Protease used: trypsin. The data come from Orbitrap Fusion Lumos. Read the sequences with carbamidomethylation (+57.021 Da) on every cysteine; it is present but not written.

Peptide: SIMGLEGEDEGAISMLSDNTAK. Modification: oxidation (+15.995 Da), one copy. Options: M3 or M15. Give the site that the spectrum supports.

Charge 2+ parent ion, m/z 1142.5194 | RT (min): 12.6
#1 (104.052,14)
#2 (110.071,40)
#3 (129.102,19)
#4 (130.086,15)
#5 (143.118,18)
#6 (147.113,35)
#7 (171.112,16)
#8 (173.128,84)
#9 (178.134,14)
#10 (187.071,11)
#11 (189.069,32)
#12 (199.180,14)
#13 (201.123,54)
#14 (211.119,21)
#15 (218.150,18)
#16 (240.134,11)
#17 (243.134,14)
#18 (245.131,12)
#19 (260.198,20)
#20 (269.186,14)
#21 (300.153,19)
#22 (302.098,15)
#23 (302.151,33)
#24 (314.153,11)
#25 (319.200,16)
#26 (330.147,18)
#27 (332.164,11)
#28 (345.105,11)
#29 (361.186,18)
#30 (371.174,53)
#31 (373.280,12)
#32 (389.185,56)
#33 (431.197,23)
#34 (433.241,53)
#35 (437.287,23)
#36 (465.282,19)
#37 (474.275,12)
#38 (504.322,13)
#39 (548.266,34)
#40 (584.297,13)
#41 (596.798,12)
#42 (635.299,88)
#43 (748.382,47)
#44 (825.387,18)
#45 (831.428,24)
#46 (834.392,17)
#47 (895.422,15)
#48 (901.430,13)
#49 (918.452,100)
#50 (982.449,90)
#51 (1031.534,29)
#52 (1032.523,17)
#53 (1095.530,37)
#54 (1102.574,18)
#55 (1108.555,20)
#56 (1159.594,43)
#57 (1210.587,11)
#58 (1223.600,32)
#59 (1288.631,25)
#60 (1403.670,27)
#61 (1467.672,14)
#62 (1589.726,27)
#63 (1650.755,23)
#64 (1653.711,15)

Judged by b4 at 389.185, y9 at 982.449 and y10 at 1095.530, the fit is to M15 and not to M3. The modification is placed on M15, which gives SIMGLEGEDEGAISM[Oxidation]LSDNTAK.

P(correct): 0.99
Explained peaks: imm M (104.052); y1-H2O (129.102); y1-NH3 (130.086); int. GL-CO (143.118); y1 (147.113); int. GL (171.112); a2 (173.128); int. EG (187.071); int. MG (189.069); b2 (201.123); y2 (218.150); int. LE (243.134); int. IM (245.131); int. GLE (300.153); int. GED (302.098); int. IMG (302.151); b3-H2O (314.153); y3 (319.200); b3 (332.164); b4-H2O (371.174); b4 (389.185); int. MGLE (431.197); y4 (433.241); y5 (548.266); y6 (635.299); y7 (748.382); y8 (895.422); y9-CH4SO (918.452); y9 (982.449); y10-CH4SO (1031.534); y10 (1095.530); y11-CH4SO (1102.574); y12-CH4SO (1159.594); y12 (1223.600); y13-CH4SO (1288.631); y14-CH4SO (1403.670); y14 (1467.672); y16-CH4SO (1589.726); y16 (1653.711)